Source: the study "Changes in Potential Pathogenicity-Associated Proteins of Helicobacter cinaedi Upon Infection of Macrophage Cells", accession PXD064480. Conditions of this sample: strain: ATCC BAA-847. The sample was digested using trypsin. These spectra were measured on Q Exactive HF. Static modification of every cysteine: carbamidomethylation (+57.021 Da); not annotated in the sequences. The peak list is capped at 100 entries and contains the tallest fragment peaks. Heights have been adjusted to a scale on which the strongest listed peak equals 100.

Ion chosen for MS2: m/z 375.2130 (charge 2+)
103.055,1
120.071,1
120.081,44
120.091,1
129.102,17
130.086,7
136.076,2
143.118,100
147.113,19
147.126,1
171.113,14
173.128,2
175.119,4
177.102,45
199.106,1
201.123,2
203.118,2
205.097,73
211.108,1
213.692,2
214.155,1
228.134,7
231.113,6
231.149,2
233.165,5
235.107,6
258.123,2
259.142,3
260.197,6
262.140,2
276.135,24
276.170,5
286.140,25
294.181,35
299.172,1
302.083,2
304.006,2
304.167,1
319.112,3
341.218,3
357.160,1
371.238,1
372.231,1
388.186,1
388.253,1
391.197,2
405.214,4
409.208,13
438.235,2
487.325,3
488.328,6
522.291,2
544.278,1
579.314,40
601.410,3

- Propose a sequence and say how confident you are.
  {"GIGIDFK": "very strong"}

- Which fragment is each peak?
  y1 = 147.113 | y2 = 294.181 | y3 = 409.208 | y4 = 522.291 | y5 = 579.314 | b2 = 171.113 | b3 = 228.134 | b4 = 341.218 | y1-H2O = 129.102 | y1-NH3 = 130.086 | y2-H2O = 276.170 | y3-H2O = 391.197 | b5-H2O = 438.235 | a2 = 143.118 | internal GID = 286.140 | imm F = 120.081

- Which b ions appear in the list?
  b2, b3 and b4.